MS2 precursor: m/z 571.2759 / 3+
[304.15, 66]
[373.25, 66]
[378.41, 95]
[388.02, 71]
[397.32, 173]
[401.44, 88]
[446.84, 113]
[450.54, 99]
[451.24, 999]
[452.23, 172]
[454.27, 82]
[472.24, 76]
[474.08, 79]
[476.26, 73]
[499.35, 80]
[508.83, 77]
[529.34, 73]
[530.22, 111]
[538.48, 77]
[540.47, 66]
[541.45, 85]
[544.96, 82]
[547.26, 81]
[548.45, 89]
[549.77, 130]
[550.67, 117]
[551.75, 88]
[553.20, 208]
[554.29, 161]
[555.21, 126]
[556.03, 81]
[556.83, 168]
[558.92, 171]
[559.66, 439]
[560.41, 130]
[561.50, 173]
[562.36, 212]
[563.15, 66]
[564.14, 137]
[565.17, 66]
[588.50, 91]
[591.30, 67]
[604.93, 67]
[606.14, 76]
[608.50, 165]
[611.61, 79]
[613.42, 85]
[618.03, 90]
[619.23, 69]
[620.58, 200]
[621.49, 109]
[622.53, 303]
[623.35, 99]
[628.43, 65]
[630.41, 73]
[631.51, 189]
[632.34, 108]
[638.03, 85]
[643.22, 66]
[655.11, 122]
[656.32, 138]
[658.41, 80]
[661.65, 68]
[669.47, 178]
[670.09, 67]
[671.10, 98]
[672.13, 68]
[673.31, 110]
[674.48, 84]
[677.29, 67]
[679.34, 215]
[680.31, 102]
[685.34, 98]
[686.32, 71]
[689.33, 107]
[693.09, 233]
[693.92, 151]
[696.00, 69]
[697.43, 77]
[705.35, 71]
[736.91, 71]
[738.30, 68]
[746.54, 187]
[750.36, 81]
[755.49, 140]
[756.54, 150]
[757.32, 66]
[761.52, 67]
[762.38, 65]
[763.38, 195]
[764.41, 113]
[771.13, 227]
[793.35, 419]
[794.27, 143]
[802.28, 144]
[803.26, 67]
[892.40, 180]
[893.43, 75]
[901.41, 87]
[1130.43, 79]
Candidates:
  IASEASFSSSEGSPLSR - good, 90%
Calculated monoisotopic mass: 1710.8061 Da
Precursor error: -0.1 ppm
Cleavages seen: 3 of 16
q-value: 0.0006
Protein: Centrosomal protein kizuna (Kiz, Q3UXL4)
Organism: Mus musculus
Observed mass: 1710.806 Da
Assigned peaks:
mz,ion
451.24,y9-H2O++
559.66,y5 or b6
793.35,b8
669.47,b14++
397.32,b8++
794.27,b8 M+1
656.32,y13++
454.27,y4-H2O or b5-H2O

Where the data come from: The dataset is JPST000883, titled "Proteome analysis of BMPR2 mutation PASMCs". Material from Mus musculus was analysed. Experimental condition: material: pulmonary artery smooth muscle cells; genotype: BMPR2 mutant, PERK conditional knockout; treatment: hypoxia. Proteins were digested with trypsin. Analysis was carried out on Orbitrap Fusion ETD. MS2 resolution: low (0.5 m/z tolerance).